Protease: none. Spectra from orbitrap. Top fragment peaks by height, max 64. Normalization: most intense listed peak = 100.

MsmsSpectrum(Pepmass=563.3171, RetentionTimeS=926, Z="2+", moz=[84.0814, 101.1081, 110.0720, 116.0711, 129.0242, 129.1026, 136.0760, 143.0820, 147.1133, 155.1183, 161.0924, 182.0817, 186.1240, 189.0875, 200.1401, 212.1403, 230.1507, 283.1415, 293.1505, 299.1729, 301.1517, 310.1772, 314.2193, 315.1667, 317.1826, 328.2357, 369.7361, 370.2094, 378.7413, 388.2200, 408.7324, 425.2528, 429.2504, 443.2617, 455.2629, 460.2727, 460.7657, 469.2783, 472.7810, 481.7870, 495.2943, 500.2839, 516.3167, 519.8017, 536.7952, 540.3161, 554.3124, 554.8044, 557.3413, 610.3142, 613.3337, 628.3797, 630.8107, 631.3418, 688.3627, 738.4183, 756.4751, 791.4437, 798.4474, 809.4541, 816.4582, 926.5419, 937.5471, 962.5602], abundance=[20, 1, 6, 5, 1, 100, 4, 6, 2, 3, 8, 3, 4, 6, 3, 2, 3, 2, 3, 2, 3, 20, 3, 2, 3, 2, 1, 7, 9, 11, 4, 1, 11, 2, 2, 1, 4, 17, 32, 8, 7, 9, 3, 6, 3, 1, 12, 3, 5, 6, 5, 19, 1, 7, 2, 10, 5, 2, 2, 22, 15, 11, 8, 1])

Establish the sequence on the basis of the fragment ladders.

The uncharged mass of the precursor at m/z 563.3171 (2+) is 1124.620 Da.

Series: y; read from: C-terminus; start: water plus a proton (19.018):
y1 182.0817: +163.0639 = Y
y2 310.1772: +128.0955 = K
y4 495.2943: +185.1171 = a gap that could be G + K
y6 738.4183: +243.1240 = a gap that could be D + K, or R + S
y7 809.4541: +71.0358 = A
y8 937.5471: +128.0930 = K
What is left from the last y ion to MH+: 188.08 = a gap that could be G + M, or S + T

The b-ion series, read from the N-terminus, with a start of 1.007 (one proton):
b2 189.0875: +188.0802 = a gap that could be G + M, or S + T
b3 317.1826: +128.0951 = K
b4 388.2200: +71.0374 = A
b5 516.3167: +128.0967 = K
b6 631.3418: +115.0251 = D
b7 688.3627: +57.0209 = G
b8 816.4582: +128.0955 = K
Last b ion to whole peptide (MH+, less water): 291.16 = a gap that could be K + Y

These steps get as far as [gap 188.0802]KAKDGKKY, leaving the gaps open.

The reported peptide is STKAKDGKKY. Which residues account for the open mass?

Gap 188.0802 -> ST (188.080)
Calculated mass 1124.619 Da; observed 1124.620 Da.

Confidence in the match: near certain, 99%
Ion assignments: {"K-NH3 immonium": 84.08, "K immonium": 101.11, "Y immonium": 136.08, "a2": 161.09, "y1": 182.08, "internal GK": 186.12, "b2": 189.09, "internal KA": 200.14, "internal TK-H2O": 212.14, "internal TK": 230.15, "y2-NH3": 293.15, "b3-H2O": 299.17, "internal KDG": 301.15, "y2": 310.18, "internal GKK": 314.22, "internal AKD": 315.17, "b3": 317.18, "internal KAK": 328.24, "b4-H2O": 370.21, "b4": 388.22, "b8 2+": 408.73, "internal KAKD": 443.26, "y8-H2O 2+": 460.27, "y8-NH3 2+": 460.77, "y8 2+": 469.28, "b9 2+": 472.78, "y4": 495.29, "b5": 516.32, "y9 2+": 519.80, "precursor-H2O 2+": 554.31, "precursor-NH3 2+": 554.80, "b6-H2O": 613.33, "b6": 631.34, "b7": 688.36, "y6": 738.42, "y7-H2O": 791.44, "b8-H2O": 798.45, "y7": 809.45, "b8": 816.46, "b9-H2O": 926.54, "y8": 937.55}